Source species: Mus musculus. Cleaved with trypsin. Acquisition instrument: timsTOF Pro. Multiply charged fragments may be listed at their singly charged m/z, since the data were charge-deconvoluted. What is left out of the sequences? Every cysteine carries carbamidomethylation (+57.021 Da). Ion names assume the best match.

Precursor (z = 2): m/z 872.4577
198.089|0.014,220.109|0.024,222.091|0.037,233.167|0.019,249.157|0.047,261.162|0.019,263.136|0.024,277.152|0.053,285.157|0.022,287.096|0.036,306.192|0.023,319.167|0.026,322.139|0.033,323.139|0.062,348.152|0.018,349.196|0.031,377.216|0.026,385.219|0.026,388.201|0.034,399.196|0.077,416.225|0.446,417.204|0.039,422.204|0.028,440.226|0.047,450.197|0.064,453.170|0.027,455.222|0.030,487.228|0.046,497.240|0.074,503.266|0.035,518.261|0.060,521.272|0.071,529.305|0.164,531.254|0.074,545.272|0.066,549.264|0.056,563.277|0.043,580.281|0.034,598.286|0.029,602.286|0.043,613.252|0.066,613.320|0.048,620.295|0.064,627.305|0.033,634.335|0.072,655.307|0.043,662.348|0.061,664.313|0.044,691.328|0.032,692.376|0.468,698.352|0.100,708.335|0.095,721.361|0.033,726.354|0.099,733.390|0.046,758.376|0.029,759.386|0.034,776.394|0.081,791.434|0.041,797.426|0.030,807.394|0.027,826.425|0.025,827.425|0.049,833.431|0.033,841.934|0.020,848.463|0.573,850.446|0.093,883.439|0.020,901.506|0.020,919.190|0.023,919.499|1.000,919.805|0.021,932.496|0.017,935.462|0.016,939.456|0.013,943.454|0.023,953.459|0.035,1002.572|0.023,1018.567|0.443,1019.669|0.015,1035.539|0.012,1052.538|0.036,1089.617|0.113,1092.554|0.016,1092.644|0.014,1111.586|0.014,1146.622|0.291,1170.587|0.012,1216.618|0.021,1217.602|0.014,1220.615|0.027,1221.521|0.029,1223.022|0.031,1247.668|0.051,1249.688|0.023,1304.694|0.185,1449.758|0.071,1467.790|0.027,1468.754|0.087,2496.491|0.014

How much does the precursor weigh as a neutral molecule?
Neutral mass: 1742.901 Da; formula: (m/z − 1.00728) × 2.

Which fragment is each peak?
y3: 319.167
y4: 416.225
y5: 529.305
y6: 692.376
y7: 791.434
y8: 848.463
y9: 919.499
y10: 1018.567
y11: 1089.617
y12: 1146.622
y13: 1247.668
y14: 1304.694
b2: 277.152
b3: 440.226
b4: 497.240
b5: 598.286
b6: 655.307
b7: 726.354
b10: 953.459
b11: 1052.538
y4-NH3: 399.196
y15-H2O: 1449.758
b3-H2O: 422.204
b5-H2O: 580.281
b7-H2O: 708.335
b8-H2O: 807.394
b10-H2O: 935.462
a2: 249.157
a7: 698.352
internal VY: 263.136
internal YGT: 322.139

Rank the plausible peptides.
YLYGTGAVAGVYLPGSR
P(correct): 0.99

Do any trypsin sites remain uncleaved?
No missed sites.

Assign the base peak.
m/z 919.499: y9, the last 9 residues (AGVYLPGSR), charge 1+.